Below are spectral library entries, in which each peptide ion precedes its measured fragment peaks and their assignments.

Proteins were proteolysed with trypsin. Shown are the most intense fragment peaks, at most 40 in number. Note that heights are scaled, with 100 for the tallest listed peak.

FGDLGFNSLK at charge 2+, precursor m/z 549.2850
103.0422 (6.5)
120.0804 (100.0) <F immonium>
129.1015 (12.2) <y1-H2O+>
143.0846 (11.6)
177.1019 (11.2) <a2+>
201.1225 (7.4)
205.0971 (13.8) <b2+>
279.1225 (7.6)
293.2106 (7.7)
320.1241 (32.8) <b3+>
347.2180 (6.7)
383.2226 (12.5)
387.1783 (11.3)
393.2061 (8.5)
401.2290 (15.3)
405.1891 (12.5)
411.2169 (50.7)
415.1742 (11.3)
421.1991 (6.9)
423.2016 (8.9)
429.2273 (68.0)
433.1858 (31.9)
439.2115 (36.7)
445.2203 (7.6)
447.2382 (14.4) <y8++>
451.1966 (22.1)
457.2224 (80.7)
461.2332 (10.7)
467.2041 (9.7)
475.2325 (35.2)
479.1918 (44.6)
485.2158 (20.7)
497.2019 (10.0)
503.2249 (18.3)
608.3416 (7.6) <y5+>
665.3605 (41.4) <y6+>
778.4448 (19.1) <y7+>
893.4732 (16.9) <y8+>
950.4939 (29.1) <y9+>
1097.5828 (18.8)
Confidence: near certain

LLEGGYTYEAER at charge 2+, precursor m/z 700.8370
110.0706 (22.3)
120.0789 (10.9)
129.1013 (100.0)
136.0755 (14.9) <Y immonium>
147.1082 (14.1)
156.1383 (16.9)
159.0962 (8.5)
169.0988 (5.5)
171.1156 (11.9)
174.1582 (32.0)
175.1150 (11.3)
187.1015 (6.2)
199.1743 (57.0)
201.1181 (5.4)
205.2388 (7.9)
215.1330 (8.3)
227.1711 (22.2)
242.1737 (16.1)
244.1243 (12.4)
251.1020 (5.4)
300.1585 (4.9) <internal-LEG>
327.2151 (13.0)
375.2001 (7.3) <y3+>
504.2426 (8.3) <y4+>
603.3923 (6.1)
620.3441 (6.3)
667.3049 (17.0) <y5+>
683.3466 (12.8)
718.3725 (8.3)
755.4100 (10.2)
768.3538 (30.1) <y6+>
891.4841 (4.8)
931.4169 (12.0) <y7+>
988.4381 (16.0) <y8+>
1045.4587 (69.9) <y9+>
1156.4948 (11.7) <y10-H2O+>
1174.5034 (84.6) <y10+>
1287.5857 (7.2) <y11+>
1329.6666 (8.2)
1381.7087 (7.1)
Confidence: near certain

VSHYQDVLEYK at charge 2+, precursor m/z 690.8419
110.0710 (22.3) <H immonium>
120.0788 (9.2)
127.0827 (4.8)
129.1010 (100.0) <y1-H2O+>
136.0746 (15.9) <Y immonium>
147.1064 (23.0)
157.1273 (5.9)
171.0989 (9.2)
174.1566 (14.5)
187.1070 (5.2) <b2+>
201.1225 (12.8)
201.1346 (7.3)
207.1070 (4.7)
215.1382 (5.2)
244.1345 (8.0)
258.1352 (6.1)
261.1562 (13.5)
306.1566 (4.4) <b3-H2O+>
310.1764 (12.3) <y2+>
324.1671 (7.5) <b3+>
369.1405 (16.9)
508.2561 (10.2)
534.2502 (5.6)
619.3395 (7.2)
630.3479 (8.3)
645.3231 (42.6)
672.3565 (11.0)
730.3141 (7.9) <b6+>
766.3957 (5.2) <y6+>
829.3857 (8.7) <b7+>
885.4179 (4.4)
894.4589 (10.0) <y7+>
912.4794 (27.4)
942.4720 (4.8) <b8+>
994.4989 (5.4)
1057.5245 (17.6) <y8+>
1071.5166 (6.2) <b9+>
1194.5842 (16.4) <y9+>
1281.6136 (8.3) <y10+>
1362.6761 (5.4)
Confidence: near certain